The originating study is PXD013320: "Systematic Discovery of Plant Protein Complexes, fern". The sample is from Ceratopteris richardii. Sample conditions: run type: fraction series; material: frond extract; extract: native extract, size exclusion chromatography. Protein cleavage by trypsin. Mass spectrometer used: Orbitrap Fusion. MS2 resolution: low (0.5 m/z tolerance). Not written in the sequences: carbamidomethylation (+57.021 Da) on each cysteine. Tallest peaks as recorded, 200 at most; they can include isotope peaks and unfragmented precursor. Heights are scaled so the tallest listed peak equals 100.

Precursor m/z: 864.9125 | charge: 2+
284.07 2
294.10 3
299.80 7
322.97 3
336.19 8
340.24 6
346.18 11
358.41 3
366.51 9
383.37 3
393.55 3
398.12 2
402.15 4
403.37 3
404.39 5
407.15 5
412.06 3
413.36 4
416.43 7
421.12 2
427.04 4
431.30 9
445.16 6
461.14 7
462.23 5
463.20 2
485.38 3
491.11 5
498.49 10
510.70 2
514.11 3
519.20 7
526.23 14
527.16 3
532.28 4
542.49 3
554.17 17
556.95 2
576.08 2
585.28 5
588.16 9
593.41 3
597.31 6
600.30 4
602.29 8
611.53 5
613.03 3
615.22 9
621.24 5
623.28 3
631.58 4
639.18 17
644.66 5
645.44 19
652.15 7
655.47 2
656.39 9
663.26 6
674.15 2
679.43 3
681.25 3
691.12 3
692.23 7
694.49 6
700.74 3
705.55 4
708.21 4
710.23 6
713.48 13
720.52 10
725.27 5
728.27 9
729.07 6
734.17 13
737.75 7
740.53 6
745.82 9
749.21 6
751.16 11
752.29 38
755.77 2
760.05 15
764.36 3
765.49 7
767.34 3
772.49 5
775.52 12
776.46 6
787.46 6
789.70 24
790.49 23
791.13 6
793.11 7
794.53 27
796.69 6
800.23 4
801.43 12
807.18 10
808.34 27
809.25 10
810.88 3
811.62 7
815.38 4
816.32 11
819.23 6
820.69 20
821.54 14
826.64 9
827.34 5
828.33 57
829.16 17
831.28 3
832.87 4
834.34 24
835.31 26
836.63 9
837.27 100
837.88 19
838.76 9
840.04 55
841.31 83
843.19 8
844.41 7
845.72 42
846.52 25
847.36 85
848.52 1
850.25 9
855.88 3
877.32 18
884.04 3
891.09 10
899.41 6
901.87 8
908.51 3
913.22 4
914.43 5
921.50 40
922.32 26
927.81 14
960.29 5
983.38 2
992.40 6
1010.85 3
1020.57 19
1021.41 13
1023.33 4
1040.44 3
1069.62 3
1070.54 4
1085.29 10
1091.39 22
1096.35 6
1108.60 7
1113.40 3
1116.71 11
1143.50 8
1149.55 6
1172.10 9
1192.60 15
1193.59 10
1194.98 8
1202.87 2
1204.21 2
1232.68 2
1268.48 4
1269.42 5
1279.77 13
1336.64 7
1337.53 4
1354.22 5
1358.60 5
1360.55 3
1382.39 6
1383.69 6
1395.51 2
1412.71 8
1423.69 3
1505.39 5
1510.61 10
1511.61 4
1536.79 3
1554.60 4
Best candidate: FASSGSTAVSGSQTGSAAR - high
Modifications: none
Intensity explained: 16%
Bonds covered: 12 of 18
Observed mass: 1727.810 Da
Residues the ladder does not order: F1-A2, G11-T14, G15-S16
Assignments: y10 921.50 | b9 808.34 | y10 isotope 922.32 | y9 834.34 | y12 1091.39 | y11 1020.57 | b10-H2O 877.32 | y13 1192.60 | y14 1279.77 | y9-H2O 816.32 | y13 isotope 1193.59 | y17 1510.61 | b9 isotope 809.25 | b16 1412.71 | y15 1336.64 | b6-H2O 519.20 | b13-H2O 1149.55 | y15 isotope 1337.53 | b14 1268.48 | y17 isotope 1511.61 | b18 1554.60 | a8 681.25 | y16 1423.69